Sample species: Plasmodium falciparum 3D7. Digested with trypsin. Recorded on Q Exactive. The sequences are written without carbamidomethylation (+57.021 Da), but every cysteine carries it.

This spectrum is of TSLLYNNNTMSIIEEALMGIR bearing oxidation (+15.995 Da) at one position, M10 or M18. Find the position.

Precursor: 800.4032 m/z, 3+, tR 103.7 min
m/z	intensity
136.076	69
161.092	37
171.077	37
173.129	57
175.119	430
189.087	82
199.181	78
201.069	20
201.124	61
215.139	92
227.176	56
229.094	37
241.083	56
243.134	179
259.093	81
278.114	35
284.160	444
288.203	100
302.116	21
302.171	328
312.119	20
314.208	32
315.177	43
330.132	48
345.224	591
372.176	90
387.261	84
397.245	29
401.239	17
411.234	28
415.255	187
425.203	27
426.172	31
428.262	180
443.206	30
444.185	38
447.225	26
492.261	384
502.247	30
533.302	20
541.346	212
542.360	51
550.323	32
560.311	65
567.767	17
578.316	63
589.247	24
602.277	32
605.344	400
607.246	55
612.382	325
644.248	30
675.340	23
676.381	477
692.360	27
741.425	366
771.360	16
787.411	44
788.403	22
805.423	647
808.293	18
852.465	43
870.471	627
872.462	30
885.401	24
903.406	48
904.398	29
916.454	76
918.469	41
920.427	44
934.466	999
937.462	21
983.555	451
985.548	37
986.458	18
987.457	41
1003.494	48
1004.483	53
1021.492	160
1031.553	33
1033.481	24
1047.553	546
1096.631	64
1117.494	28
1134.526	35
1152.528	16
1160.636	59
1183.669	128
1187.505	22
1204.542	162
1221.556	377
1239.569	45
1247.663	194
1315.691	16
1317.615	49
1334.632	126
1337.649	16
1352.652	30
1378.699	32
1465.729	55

Site assignment: M18 (TSLLYNNNTMSIIEEALM[+15.9949]GIR). Localization to M18 is in line with y7 at 805.423, y8 at 934.466 and y9 at 1047.553; localization to M10 is not.

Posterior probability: 99%
Fragment ions: 934.466 (y8), 805.423 (y7), 870.471 (y8-CH4SO), 345.224 (y3), 1047.553 (y9), 676.381 (y6), 983.555 (y9-CH4SO), 284.160 (b3-H2O), 175.119 (y1), 605.344 (y5), 492.261 (y4), 1221.556 (b11-H2O), 741.425 (y7-CH4SO), 302.171 (b3), 612.382 (y6-CH4SO), 541.346 (y5-CH4SO), 1247.663 (y11), 415.255 (b4), 428.262 (y4-CH4SO), 243.134 (IE internal), 1021.492 (b9), 1183.669 (y11-CH4SO), 1334.632 (b12-H2O), 288.203 (y2), 215.139 (IE-CO internal), 372.176 (IEE internal), 387.261 (a4), 189.087 (b2), 259.093 (EE internal), 199.181 (LL-CO internal), 916.454 (y8-H2O), 136.076 (immonium Y), 560.311 (b5-H2O), 1096.631 (y10-CH4SO), 578.316 (b5), 201.124 (SL internal), 1160.636 (y10), 173.129 (SL-CO internal), 241.083 (EE-H2O internal), 227.176 (LL internal), 1465.729 (b13), 330.132 (EEA internal), 1003.494 (b9-H2O), 1239.569 (b11), 787.411 (y7-H2O), 444.185 (NNNT internal), 229.094 (NN internal), 171.077 (b2-H2O), 161.092 (a2), 278.114 (YN internal), 1134.526 (b10-H2O), 550.323 (a5), 1378.699 (y12), 314.208 (SLL internal), 1352.652 (b12), 397.245 (b4-H2O), 692.360 (b6), 675.340 (b6-NH3), 312.119 (EEA-H2O internal), 1152.528 (b10)